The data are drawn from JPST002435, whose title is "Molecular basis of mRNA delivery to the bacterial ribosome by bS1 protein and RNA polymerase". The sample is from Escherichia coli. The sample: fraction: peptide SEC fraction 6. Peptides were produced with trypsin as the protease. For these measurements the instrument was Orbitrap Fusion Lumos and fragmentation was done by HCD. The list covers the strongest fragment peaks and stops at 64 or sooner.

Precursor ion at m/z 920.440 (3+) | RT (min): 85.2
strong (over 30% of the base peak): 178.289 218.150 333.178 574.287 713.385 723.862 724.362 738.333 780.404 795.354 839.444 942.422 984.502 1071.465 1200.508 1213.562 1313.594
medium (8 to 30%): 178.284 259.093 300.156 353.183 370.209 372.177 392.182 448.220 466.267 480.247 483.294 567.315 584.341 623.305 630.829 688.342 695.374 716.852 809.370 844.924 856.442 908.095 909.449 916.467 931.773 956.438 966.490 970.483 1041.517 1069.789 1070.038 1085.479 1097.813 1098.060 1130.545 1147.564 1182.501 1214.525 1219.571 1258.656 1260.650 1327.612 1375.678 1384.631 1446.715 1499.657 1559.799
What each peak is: y(2) at 218.15; y(3) at 333.18; y(4) at 480.25; y(5) at 623.31; y(6) at 738.33; y(7) at 795.35; y(8) at 942.42; y(9) at 1071.47; y(10) at 1200.51; y(11) at 1313.59; y(12) at 1384.63; y(13) at 1499.66; b(3) at 370.21; b(4) at 483.29; b(5) at 584.34; b(6) at 713.39; b(7) at 856.44; b(8) at 984.50; b(9) at 1147.56; b(10) at 1260.65; b(11) at 1375.68; b(12) at 1446.72; b(13) at 1559.80; y(10)-H2O at 1182.50; b(3)-NH3 at 353.18; b(4)-NH3 at 466.27; b(5)-NH3 at 567.32; b(6)-H2O at 695.37; b(8)-H2O at 966.49; b(9)-NH3 at 1130.55; internal EE at 259.09; internal LDA at 300.16; internal LEE at 372.18; internal YLD at 392.18
Peptide call: QQILTEE(me)QYLDALEEFGDE(me)FDAK, good, 85% or none of these, speculative, 15%
Modifications: methylation on E7 and methylation on E19
Formula: C123H183N27O45
Bond coverage: 19 of 22
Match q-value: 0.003
Organism: Escherichia coli
Observed mass: 2758.298 Da
Order not fixed by the main ion series: Q1-I3, A22-K23